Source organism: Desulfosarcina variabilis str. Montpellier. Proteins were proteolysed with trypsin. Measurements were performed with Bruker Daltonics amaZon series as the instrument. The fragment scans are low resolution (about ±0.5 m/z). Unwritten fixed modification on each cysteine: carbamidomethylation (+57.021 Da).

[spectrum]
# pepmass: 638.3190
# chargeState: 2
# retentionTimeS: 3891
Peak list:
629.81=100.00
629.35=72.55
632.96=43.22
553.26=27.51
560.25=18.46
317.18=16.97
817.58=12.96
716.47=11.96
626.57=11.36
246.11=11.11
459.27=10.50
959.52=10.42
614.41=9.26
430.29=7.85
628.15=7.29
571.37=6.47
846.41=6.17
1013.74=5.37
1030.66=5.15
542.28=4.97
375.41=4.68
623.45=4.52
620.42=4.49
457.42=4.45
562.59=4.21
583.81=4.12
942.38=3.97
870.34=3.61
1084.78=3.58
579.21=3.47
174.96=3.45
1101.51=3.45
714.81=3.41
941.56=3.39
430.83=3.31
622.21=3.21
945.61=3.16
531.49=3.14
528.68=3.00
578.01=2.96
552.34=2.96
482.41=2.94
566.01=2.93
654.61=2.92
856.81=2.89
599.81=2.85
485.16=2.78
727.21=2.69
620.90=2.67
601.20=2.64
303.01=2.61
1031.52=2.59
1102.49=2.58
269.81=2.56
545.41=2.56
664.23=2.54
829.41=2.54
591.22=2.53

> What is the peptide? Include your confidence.
GLCGATANTIAAR
Probability correct: 99%
Runners-up: n/a

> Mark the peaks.
- p-18(2+), 629.35
- y11(2+), 553.26
- b6, 560.25
- y3, 317.18
- y8, 817.58
- y7, 716.47
- y2, 246.11
- b5, 459.27
- b10, 959.52
- y4, 430.29
- b9, 846.41
- b11, 1030.66
- b6-18, 542.28
- b10-17, 942.38
- b12, 1101.51
- b10-18, 941.56
- y10, 945.61
- y5, 531.49
- b11 iso1, 1031.52
- b12 iso1, 1102.49
- b9-17, 829.41

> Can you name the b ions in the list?
b5, b6, b9, b10, b11 and b12.

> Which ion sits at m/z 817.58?
Peak at m/z 817.58, assigned y8: the last 8 residues (TANTIAAR), charge 1+.